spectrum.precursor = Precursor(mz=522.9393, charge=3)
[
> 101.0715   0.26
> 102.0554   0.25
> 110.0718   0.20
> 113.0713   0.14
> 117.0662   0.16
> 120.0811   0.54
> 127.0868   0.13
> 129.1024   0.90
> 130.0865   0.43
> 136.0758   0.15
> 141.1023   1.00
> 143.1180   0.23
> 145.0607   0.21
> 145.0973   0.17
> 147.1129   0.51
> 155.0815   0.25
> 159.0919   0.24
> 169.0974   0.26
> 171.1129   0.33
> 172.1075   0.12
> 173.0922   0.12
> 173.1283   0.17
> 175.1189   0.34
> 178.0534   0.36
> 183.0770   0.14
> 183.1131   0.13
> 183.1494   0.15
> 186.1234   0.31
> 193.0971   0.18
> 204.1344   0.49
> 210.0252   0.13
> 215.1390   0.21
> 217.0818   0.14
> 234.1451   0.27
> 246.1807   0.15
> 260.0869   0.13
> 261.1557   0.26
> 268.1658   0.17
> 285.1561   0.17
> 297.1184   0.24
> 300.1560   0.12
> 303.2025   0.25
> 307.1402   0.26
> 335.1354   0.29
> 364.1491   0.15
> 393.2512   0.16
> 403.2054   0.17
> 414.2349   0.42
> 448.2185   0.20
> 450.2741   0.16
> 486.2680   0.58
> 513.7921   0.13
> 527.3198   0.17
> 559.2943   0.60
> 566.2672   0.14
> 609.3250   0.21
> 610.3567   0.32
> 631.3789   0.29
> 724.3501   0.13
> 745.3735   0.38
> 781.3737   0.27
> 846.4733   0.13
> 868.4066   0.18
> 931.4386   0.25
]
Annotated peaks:
147.1129: y1
246.1807: y2
393.2512: y3
609.3250: y5
724.3501: y6
781.3737: y7
868.4066: y8
186.1234: b1
414.2349: b3
527.3198: b4
129.1024: y1-H2O
130.0865: y1-NH3
268.1658: b2-NH3
610.3567: b5-H2O
260.0869: SGD internal
364.1491: TDF internal
102.0554: imm. E
120.0811: imm. F
Ranking:
- (cam)-KVEITASGDTDFVK	strong, 85%
Monoisotopic mass: 1565.7937 Da; Error: +1.5 ppm; Share of listed intensity explained: 32%; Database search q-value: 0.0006; Observed mass: 1565.796 Da

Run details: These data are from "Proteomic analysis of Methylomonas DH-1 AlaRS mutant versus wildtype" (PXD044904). Biological source: Methylomonas sp. Conditions of this sample: strain: DH-1; material: cells; medium: nitrate mineral salts medium with 20% methane. For digestion, trypsin was used. For these measurements the instrument was Q Exactive Plus and fragmentation was done by HCD.